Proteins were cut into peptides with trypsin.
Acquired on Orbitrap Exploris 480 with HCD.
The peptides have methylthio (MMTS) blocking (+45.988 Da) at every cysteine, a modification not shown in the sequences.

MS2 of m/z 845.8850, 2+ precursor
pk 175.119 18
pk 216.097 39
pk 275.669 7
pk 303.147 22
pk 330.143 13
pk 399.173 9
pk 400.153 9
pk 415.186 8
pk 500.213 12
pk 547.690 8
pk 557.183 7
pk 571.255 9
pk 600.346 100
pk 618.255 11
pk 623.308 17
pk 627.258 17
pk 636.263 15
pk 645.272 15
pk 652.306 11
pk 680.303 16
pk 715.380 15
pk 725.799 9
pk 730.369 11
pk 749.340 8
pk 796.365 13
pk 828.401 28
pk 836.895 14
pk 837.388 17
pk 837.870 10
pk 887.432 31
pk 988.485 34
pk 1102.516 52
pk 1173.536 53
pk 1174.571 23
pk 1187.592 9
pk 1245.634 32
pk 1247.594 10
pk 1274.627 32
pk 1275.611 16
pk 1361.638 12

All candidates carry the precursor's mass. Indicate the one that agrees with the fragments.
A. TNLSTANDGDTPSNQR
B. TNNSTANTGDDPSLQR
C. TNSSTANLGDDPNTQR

B: TNNSTANTGDDPSLQR.

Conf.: 99%
Ion assignments:
m/z 175.119: y1
m/z 600.346: y5
m/z 715.380: y6
m/z 887.432: y8
m/z 988.485: y9
m/z 1102.516: y10
m/z 1173.536: y11
m/z 1361.638: y13
m/z 216.097: b2
m/z 330.143: b3
m/z 400.153: b4-NH3
m/z 500.213: b5-H2O
m/z 571.255: b6-H2O
m/z 836.895: precursor-H2O++
m/z 837.388: precursor-NH3++